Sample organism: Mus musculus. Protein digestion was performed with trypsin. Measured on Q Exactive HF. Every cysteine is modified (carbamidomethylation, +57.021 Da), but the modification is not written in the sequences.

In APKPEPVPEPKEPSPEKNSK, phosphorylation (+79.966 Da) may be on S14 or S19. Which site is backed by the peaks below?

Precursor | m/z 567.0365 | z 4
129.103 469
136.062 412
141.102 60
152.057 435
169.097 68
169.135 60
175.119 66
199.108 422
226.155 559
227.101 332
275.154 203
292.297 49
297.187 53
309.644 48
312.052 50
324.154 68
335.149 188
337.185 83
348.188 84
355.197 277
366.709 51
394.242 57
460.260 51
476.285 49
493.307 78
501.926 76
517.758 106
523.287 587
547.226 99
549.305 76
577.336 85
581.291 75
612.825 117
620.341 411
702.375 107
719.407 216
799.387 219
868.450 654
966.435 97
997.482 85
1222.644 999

It sits on S14: APKPEPVPEPKEPS[Phospho]PEKNSK. S14 fits y3 at 348.188 and y4 at 476.285; the alternative, S19, fails to.

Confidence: very strong
What each peak is: 129.10: y1-H2O, 141.10: a2, 169.10: b2, 199.11: int PE-CO, 226.16: int PK, 227.10: int PE, 297.19: b3, 324.15: int PEP, 337.19: int KPE-H2O, 348.19: y3, 355.20: int KPE, 394.24: b4, 476.29: y4, 523.29: b5, 549.31: int PKPEP, 581.29: int PEPKE, 620.34: b6, 702.38: y6, 719.41: b7, 868.45: y8-H3PO4, 966.44: y8, 997.48: y9-H3PO4, 1222.64: y11-H3PO4